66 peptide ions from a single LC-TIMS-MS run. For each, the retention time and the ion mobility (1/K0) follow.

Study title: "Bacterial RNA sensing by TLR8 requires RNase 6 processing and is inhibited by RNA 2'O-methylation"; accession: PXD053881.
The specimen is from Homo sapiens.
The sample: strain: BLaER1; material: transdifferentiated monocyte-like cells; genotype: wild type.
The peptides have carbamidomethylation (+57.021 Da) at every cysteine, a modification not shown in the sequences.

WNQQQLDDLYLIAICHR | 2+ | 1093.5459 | 84.4 min | 1.239
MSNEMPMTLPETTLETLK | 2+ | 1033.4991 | 81.2 min | 1.188
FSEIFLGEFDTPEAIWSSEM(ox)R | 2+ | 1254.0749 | 90.0 min | 1.300
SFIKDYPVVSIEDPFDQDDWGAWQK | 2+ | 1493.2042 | 87.3 min | 1.413
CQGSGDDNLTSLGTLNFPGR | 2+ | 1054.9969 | 72.5 min | 1.167
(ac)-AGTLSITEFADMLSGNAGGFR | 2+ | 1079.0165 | 94.4 min | 1.189
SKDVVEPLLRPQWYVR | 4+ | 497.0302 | 64.0 min | 0.859
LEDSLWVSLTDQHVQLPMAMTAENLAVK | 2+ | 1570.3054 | 89.3 min | 1.531
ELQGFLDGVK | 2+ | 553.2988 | 58.6 min | 0.887
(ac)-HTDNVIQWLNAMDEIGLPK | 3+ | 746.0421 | 93.4 min | 0.973
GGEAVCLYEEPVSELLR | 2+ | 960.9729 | 81.5 min | 1.145
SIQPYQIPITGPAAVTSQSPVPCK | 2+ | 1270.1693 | 73.3 min | 1.296
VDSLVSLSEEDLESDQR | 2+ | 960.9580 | 68.1 min | 1.167
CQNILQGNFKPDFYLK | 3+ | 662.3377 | 72.0 min | 0.948
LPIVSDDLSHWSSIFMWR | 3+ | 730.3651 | 91.4 min | 0.881
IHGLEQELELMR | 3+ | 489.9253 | 62.6 min | 0.767
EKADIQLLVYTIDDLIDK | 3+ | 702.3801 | 94.1 min | 0.872
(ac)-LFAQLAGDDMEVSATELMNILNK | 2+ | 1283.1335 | 95.4 min | 1.360
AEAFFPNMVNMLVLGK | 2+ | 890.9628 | 91.7 min | 1.112
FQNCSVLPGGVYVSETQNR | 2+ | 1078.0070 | 60.2 min | 1.177
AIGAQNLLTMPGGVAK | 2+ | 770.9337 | 67.5 min | 1.004
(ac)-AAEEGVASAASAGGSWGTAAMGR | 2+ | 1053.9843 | 72.8 min | 1.314
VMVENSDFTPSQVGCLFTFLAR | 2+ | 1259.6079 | 92.6 min | 1.325
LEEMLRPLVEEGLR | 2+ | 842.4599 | 69.3 min | 1.098
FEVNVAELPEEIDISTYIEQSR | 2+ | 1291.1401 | 90.0 min | 1.319
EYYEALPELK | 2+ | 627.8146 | 58.1 min | 0.914
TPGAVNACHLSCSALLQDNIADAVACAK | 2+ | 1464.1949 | 73.1 min | 1.412
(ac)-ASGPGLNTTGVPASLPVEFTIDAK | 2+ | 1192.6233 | 85.2 min | 1.288
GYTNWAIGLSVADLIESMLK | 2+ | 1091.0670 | 95.4 min | 1.270
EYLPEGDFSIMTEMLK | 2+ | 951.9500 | 88.7 min | 1.150
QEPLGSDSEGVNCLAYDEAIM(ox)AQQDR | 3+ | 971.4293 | 69.3 min | 1.048
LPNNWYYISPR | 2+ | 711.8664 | 65.2 min | 0.986
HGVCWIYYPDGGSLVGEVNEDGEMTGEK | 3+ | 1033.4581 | 76.6 min | 1.010
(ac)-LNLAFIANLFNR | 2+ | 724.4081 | 95.4 min | 1.017
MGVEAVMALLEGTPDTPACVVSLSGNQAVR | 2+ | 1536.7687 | 93.0 min | 1.445
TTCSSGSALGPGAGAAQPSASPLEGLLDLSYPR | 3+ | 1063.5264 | 88.5 min | 1.040
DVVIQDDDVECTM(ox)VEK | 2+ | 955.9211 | 57.8 min | 1.111
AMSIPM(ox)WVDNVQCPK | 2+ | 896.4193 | 71.7 min | 1.105
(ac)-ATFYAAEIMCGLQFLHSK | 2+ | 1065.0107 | 90.9 min | 1.332
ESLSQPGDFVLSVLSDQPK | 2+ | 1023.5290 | 88.3 min | 1.208
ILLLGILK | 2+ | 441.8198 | 81.5 min | 0.808
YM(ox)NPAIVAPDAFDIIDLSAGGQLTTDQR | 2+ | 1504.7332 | 90.0 min | 1.431
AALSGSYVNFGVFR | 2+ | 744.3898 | 74.8 min | 1.022
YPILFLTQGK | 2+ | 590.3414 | 72.4 min | 0.894
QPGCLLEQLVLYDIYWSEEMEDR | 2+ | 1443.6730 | 95.5 min | 1.397
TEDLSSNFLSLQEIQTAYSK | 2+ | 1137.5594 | 83.5 min | 1.247
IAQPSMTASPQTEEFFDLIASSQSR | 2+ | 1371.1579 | 87.5 min | 1.370
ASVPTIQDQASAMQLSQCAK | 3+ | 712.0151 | 57.0 min | 0.961
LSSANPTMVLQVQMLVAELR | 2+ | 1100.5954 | 92.9 min | 1.238
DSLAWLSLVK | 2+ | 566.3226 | 85.1 min | 0.891
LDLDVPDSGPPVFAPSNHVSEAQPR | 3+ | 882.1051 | 69.6 min | 0.959
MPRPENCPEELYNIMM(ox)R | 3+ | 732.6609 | 65.5 min | 0.882
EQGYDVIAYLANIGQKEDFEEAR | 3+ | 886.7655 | 86.6 min | 0.985
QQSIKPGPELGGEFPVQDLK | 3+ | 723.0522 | 63.3 min | 0.887
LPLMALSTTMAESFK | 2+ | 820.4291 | 85.8 min | 1.098
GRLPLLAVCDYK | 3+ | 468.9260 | 55.7 min | 0.771
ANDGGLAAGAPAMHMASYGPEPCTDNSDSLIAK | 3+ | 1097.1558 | 67.1 min | 1.097
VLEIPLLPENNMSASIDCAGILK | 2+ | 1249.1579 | 88.9 min | 1.309
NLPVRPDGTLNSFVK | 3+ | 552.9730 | 57.0 min | 0.813
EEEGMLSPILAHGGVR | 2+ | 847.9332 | 59.5 min | 1.057
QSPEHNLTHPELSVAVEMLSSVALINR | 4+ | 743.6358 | 88.6 min | 0.874
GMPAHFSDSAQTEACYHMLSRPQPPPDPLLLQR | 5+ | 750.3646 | 68.9 min | 1.012
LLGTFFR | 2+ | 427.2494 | 62.2 min | 0.784
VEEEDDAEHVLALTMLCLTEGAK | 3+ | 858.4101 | 90.6 min | 0.961
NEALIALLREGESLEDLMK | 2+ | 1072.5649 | 91.8 min | 1.341
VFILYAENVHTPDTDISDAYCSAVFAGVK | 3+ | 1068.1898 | 84.9 min | 1.112